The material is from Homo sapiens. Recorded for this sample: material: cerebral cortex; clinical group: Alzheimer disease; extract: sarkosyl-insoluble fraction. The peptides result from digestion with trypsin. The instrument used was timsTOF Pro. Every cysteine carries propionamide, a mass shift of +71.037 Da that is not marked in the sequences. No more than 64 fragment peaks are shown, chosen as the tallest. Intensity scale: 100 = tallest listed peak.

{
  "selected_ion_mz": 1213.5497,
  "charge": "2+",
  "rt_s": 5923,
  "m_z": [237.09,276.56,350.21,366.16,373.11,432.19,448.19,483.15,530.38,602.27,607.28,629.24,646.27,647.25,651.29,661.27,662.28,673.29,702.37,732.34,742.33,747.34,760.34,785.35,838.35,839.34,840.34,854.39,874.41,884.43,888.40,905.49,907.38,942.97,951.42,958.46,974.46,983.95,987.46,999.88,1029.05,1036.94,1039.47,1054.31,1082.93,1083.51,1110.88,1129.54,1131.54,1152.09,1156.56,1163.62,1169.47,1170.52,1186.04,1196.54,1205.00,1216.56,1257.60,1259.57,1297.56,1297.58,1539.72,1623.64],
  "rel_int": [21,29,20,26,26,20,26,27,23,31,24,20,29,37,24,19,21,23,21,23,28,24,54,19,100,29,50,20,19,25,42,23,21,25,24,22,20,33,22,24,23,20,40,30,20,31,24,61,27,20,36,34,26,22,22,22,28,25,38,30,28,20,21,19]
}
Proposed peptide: DLTSEDVQQLQSMLGCELQAM[Oxidation], very likely
Modified residues: oxidation on M21; Molecular formula: C98H164N26O39S3; Calculated monoisotopic mass: 2425.0811 Da; Precursor mass error: +1.5 ppm; Cleavages seen: 9 of 20; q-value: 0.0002; Species: Homo sapiens; Precursor neutral mass: 2425.085 Da; Termini: one end was not made by the enzyme; Stretches of unproven order: D1-D6, Q9-L10, S12-M13, G15-C16, E17-Q19, A20-M21
Peak assignments: y2 = 237.09, y5 = 607.28, b6 = 661.27, a7 = 732.34, b7-H2O = 742.33, b7 = 760.34, y7 = 838.35, b8 = 888.40, y8 = 951.42, b10 = 1129.54, b11 = 1257.60, y11 = 1297.56